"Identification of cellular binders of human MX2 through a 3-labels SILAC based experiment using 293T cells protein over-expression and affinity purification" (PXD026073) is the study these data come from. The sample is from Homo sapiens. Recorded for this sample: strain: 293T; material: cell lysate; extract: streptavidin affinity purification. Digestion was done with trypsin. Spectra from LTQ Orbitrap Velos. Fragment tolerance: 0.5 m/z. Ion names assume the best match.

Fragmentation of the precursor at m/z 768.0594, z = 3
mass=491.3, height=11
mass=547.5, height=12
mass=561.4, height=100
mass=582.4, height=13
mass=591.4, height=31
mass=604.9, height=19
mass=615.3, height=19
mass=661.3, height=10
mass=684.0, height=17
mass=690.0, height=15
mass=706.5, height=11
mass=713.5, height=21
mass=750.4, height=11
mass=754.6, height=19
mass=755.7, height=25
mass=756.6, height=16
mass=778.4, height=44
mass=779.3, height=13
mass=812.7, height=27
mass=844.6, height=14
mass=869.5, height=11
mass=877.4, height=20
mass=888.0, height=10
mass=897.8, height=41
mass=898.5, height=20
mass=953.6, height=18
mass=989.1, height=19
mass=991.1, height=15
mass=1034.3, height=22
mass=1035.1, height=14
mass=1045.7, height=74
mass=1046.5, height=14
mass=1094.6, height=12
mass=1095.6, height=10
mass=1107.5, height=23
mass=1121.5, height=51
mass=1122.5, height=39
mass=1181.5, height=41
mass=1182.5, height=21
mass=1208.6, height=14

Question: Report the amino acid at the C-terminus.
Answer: R, that is, arginine.

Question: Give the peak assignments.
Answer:
- 491.3: b9^2
- 561.4: y9^2
- 582.4: b11-18^2
- 591.4: b11^2
- 604.9: y10^2
- 615.3: y5
- 661.3: y11^2
- 706.5: b7
- 713.5: b13^2
- 778.4: y6
- 779.3: y6 isotope
- 844.6: b15^2
- 877.4: y7
- 888.0: b16^2
- 953.6: y16^2
- 989.1: y17^2
- 1045.7: y18^2
- 1094.6: b10
- 1095.6: b10 isotope
- 1121.5: y9
- 1122.5: y9 isotope
- 1181.5: b11
- 1182.5: b11 isotope
- 1208.6: y10

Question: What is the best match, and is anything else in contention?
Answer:
  IVLAGDHM(ox)QLSPFVYSEFAR(+6), 99%

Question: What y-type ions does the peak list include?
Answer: y5, y6, y7, y9, y10, y11, y16, y17 and y18.

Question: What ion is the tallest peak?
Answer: m/z 561.4: y9^2, the last 9 residues (PFVYSEFAR), charge 2+.

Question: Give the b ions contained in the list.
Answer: b7, b9, b10, b11, b13, b15 and b16.